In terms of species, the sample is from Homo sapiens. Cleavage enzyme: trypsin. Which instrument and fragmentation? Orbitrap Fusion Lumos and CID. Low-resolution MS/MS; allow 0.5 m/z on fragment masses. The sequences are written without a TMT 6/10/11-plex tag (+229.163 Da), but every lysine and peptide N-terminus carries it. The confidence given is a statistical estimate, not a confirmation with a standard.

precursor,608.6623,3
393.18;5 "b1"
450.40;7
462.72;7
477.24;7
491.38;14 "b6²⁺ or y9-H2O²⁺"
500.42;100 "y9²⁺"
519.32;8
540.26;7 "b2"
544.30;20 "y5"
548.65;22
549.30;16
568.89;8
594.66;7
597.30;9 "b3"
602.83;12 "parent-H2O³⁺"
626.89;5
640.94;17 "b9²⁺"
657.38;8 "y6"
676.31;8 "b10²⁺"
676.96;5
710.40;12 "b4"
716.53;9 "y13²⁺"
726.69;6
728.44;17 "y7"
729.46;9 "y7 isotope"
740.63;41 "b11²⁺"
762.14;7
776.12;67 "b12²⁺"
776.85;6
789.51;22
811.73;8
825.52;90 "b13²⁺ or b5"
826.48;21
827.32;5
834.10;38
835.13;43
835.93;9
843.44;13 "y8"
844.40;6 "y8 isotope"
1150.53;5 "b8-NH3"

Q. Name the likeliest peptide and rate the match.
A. M[Dioxidation]FGIDRDAIAQAVR
ID confidence: 90%

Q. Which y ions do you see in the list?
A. y5, y6, y7, y8, y9 and y13.